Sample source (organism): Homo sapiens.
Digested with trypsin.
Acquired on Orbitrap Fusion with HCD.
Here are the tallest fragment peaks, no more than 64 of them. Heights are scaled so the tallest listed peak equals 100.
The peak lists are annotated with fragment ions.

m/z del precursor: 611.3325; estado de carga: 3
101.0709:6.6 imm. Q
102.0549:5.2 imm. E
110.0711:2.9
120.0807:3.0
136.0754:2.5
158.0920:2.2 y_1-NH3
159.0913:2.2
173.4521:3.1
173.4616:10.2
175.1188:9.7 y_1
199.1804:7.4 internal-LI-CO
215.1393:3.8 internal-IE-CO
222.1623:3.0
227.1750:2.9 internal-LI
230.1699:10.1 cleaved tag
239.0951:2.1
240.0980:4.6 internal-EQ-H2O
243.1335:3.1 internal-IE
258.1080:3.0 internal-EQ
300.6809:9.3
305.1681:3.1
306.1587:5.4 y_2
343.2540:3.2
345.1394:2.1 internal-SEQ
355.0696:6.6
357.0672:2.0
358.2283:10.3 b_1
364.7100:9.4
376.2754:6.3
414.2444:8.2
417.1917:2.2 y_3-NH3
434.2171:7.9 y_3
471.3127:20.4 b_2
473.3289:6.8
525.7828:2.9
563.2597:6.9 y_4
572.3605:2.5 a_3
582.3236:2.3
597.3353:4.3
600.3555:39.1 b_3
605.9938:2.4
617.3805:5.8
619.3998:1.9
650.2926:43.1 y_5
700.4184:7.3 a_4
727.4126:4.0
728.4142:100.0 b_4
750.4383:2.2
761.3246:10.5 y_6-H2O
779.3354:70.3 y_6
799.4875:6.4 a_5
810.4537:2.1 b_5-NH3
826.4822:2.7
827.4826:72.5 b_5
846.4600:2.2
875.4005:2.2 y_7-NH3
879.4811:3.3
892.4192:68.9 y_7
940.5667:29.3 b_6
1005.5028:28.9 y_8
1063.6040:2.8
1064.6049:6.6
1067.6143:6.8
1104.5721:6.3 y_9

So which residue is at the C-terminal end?
Arginine (R)

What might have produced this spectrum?
  [TMT6plex]-QIEQVLIESEQMR, 99%
Likely co-fragmented peptide: [TMT6plex]-LEMTAAK[TMT6plex] (2+, m/z 611.37): 376.28 [y_1]; 619.40 [y_4]; 750.44 [y_5]; 846.46 [b_6]; 879.48 [y_6]